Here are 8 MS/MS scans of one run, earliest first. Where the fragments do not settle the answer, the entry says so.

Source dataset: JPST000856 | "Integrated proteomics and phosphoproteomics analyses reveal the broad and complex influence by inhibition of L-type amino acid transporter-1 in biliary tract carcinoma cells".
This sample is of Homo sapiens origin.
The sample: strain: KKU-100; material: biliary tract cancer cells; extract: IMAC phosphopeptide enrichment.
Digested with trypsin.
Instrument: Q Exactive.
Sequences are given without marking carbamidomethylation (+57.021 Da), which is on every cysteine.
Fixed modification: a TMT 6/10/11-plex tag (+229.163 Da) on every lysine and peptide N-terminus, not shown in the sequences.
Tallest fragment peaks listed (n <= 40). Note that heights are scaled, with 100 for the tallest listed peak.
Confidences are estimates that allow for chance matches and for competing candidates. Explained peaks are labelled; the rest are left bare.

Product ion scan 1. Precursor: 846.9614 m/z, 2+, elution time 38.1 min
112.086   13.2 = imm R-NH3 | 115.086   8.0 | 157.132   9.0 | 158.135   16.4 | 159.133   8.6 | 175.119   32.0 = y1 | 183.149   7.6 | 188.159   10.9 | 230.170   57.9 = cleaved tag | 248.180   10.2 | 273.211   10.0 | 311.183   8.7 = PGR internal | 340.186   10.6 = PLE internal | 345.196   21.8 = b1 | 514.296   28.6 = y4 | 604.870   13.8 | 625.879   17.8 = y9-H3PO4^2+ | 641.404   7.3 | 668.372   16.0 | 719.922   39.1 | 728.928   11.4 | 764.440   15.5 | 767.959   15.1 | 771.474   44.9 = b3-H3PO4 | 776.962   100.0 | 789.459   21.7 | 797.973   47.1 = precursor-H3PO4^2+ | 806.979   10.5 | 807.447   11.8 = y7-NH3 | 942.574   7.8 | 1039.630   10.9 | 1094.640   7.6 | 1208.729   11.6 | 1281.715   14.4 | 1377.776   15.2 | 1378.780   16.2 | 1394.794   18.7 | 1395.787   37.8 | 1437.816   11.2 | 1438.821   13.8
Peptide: DKS[+79.9663]PGRPLER (0.90)
Chemical formula: C64[13C]8H124N19[15N]2O23P
Precursor mass error: -2.5 ppm
Intensity explained: 37%
Protein match: Citron Rho-interacting kinase (CIT, O14578)

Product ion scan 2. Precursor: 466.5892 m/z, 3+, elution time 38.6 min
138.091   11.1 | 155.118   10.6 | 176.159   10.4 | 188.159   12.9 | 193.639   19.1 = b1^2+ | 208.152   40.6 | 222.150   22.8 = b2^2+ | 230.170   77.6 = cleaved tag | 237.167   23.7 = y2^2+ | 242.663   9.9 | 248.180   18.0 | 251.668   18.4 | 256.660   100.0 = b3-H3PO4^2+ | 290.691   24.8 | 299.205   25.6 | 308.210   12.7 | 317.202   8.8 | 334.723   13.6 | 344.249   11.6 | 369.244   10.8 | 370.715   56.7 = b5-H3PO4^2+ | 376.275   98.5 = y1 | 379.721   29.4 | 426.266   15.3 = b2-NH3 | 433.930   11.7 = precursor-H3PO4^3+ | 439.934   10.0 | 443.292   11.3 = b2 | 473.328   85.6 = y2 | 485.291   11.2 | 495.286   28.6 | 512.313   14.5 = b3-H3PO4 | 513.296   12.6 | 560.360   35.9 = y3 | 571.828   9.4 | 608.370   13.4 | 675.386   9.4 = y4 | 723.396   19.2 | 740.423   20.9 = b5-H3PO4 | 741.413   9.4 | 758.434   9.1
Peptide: RGS[+79.9663]IDSPK (0.99)
Chemical formula: C51[13C]8H103N14[15N]2O20P
Precursor mass error: -1.7 ppm
Intensity explained: 61%
Protein match: Zinc finger protein 40 (HIVEP1, P15822)

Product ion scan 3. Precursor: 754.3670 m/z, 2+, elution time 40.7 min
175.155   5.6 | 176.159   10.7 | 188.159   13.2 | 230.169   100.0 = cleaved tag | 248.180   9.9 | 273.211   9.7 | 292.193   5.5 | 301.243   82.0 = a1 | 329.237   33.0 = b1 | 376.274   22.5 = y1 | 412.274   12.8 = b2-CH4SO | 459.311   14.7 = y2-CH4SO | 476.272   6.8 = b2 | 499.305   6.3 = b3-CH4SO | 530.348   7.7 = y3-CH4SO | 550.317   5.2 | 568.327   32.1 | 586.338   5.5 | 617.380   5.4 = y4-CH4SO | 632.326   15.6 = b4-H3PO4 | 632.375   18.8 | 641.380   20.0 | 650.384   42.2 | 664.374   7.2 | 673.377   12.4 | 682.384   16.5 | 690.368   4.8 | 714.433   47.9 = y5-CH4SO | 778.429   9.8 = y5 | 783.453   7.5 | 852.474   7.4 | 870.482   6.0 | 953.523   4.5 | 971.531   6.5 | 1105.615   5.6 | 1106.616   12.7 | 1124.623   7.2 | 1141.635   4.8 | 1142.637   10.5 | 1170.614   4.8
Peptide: VM[+15.9949]SS[+79.9663]PSAM[+15.9949]K (0.75); else VM[+15.9949]S[+79.9663]SPSAM[+15.9949]K (0.25)
These differ only in where the modification sits.
Protein match: BRCA1-associated RING domain protein 1 (BARD1, Q99728)

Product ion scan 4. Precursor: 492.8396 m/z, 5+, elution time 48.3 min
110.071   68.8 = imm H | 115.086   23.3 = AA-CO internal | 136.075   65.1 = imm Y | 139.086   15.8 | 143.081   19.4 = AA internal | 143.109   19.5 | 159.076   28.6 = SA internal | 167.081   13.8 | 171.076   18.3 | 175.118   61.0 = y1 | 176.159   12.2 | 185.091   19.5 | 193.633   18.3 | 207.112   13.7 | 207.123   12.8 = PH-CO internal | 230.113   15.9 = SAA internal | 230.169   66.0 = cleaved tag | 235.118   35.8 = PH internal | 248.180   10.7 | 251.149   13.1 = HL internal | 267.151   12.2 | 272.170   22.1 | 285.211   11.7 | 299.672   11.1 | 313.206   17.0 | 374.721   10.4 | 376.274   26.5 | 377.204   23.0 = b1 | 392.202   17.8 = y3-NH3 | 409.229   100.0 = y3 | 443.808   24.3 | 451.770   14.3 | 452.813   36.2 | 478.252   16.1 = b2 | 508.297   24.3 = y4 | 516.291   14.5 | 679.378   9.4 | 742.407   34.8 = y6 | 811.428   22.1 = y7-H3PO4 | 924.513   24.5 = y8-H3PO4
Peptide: M[+15.9949]TTTSAAAYGTHLS[+79.9663]PHVPHR (0.90)
Chemical formula: C100[13C]4H164N30[15N]O34PS
Precursor mass error: -0.1 ppm
Intensity explained: 66%
Protein match: Integrin beta-4 (ITGB4, P16144)

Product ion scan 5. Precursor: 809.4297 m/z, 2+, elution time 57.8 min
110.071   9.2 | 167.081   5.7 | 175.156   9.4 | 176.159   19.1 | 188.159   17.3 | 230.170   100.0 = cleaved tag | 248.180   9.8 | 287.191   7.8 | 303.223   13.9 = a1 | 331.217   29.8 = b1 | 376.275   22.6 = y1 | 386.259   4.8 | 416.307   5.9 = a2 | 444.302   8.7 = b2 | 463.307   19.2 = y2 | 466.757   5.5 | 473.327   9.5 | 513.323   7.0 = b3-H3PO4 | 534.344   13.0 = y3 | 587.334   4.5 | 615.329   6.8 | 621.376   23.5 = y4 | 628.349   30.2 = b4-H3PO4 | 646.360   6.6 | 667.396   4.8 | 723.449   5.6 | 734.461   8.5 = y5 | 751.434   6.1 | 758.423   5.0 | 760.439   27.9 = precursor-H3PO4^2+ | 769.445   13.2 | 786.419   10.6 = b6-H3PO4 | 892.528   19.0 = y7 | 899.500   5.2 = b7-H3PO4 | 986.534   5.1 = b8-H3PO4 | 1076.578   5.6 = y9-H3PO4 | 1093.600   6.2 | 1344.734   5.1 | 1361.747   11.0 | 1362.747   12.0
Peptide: TIS[+79.9663]DGTISASK (0.90); else TISDGT[+79.9663]ISASK (0.10)
These differ only in where the modification sits.
Chemical formula: C60[13C]8H119N14[15N]2O26P
Precursor mass error: +1.3 ppm
Intensity explained: 66%
Protein match: Formin-binding protein 1-like (FNBP1L, Q5T0N5)

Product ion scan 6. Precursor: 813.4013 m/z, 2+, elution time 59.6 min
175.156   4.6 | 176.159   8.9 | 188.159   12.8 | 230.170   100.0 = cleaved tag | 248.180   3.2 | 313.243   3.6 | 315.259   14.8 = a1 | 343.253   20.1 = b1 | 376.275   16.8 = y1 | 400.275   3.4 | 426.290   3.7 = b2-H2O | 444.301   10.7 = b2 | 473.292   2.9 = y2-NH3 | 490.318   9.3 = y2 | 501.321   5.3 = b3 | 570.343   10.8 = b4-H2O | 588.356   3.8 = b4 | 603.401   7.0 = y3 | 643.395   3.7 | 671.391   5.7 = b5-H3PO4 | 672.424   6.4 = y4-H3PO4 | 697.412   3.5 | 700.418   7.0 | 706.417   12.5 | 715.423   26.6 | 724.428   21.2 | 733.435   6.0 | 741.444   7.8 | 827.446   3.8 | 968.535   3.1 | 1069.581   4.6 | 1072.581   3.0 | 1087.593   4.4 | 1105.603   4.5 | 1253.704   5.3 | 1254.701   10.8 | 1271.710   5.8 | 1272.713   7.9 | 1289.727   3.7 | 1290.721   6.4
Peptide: LTGST[+79.9663]SS[+79.9663]LNK (0.40); else LTGSTS[+79.9663]S[+79.9663]LNK (0.30); else LTGS[+79.9663]TSS[+79.9663]LNK (0.15); else LTGST[+79.9663]S[+79.9663]SLNK (0.05)
These differ only in where the modification sits.
Protein match: Exocyst complex component 1 (EXOC1, Q9NV70)

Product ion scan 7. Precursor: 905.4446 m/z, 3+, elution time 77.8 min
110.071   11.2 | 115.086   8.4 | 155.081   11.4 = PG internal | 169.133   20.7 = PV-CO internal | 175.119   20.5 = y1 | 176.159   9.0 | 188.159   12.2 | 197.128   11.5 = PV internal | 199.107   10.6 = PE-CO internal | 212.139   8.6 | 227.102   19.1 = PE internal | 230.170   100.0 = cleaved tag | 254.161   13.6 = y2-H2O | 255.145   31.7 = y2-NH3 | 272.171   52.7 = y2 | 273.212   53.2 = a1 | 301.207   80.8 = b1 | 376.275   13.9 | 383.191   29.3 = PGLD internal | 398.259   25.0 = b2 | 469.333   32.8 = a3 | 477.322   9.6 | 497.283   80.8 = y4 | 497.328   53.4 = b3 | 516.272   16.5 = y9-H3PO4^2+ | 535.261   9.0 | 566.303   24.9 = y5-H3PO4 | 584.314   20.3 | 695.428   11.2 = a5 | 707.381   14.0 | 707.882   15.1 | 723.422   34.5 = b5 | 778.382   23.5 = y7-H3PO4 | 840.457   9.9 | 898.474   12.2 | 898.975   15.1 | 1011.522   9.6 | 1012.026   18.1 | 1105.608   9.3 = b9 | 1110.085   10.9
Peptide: APVPEPGLDLSLS[+79.9663]PRPDS[+79.9663]PQPR (0.80); else APVPEPGLDLS[+79.9663]LSPRPDS[+79.9663]PQPR (0.15)
These differ only in where the modification sits.
Protein match: Protein phosphatase 1 regulatory subunit 35 (PPP1R35, Q8TAP8)

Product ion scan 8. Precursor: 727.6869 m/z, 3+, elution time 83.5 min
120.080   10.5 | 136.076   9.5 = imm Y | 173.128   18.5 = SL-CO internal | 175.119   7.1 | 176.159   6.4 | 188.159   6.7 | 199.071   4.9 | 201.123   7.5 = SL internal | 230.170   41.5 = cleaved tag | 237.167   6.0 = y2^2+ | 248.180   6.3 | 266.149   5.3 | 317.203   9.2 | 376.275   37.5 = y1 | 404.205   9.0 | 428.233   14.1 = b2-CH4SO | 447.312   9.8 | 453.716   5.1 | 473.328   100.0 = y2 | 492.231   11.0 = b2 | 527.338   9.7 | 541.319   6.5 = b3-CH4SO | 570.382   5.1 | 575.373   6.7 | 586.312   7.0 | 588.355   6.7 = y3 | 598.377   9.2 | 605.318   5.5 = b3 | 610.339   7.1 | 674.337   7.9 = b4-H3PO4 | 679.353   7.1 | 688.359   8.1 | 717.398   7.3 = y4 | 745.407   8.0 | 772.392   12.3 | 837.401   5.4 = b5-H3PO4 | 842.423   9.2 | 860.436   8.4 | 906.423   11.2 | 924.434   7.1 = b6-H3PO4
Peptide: M[+15.9949]DLS[+79.9663]YSLESIEDPK (0.70); else M[+15.9949]DLSYS[+79.9663]LESIEDPK (0.20); else M[+15.9949]DLSYSLES[+79.9663]IEDPK (0.10)
These differ only in where the modification sits.
Protein match: Centromere-associated protein E (CENPE, Q02224)